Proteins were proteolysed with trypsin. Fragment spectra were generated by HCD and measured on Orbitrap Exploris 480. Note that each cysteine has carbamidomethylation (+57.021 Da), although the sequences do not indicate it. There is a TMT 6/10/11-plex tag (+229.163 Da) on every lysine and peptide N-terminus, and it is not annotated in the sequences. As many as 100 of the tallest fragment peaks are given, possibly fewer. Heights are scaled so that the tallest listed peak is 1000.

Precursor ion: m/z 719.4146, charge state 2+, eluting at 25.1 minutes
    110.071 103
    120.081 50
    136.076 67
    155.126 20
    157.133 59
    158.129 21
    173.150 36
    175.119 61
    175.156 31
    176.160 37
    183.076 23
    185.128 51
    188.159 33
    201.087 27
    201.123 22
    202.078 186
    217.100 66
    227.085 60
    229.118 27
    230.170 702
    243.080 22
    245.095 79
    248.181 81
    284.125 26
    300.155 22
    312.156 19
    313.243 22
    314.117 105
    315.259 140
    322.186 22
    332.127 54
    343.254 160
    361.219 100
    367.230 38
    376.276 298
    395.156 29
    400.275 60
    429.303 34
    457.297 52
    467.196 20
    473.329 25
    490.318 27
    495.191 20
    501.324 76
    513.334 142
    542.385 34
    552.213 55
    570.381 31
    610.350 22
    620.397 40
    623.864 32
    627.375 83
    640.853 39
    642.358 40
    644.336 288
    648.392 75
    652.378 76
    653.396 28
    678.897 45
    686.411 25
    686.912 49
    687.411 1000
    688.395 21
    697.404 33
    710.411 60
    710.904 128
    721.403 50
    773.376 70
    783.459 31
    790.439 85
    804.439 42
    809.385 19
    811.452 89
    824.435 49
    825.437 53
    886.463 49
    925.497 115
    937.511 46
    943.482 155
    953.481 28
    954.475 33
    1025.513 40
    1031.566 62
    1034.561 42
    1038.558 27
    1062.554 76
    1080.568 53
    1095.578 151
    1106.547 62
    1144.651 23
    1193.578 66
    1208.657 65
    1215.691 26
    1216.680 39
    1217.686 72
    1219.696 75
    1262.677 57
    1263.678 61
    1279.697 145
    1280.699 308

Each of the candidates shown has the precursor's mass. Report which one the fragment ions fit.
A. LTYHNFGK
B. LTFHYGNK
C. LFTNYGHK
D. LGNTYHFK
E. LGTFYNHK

E = LGTFYNHK. Per candidate, the matched b and y ions number 4 for A, 6 for B, 7 for C, 6 for D and 14 for E.

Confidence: 99%
Ion assignments: 110.071 (immonium H), 120.081 (immonium F), 136.076 (immonium Y), 230.170 (intact tag), 315.259 (a1), 343.254 (b1), 376.276 (y1), 400.275 (b2), 473.329 (a3), 501.324 (b3), 513.334 (y2), 610.350 (y3-NH3), 620.397 (a4), 627.375 (y3), 648.392 (b4), 710.411 (precursor-H2O²⁺), 710.904 (precursor-NH3²⁺), 783.459 (a5), 790.439 (y4), 811.452 (b5), 925.497 (b6), 937.511 (y5), 1034.561 (a7), 1038.558 (y6), 1062.554 (b7), 1095.578 (y7)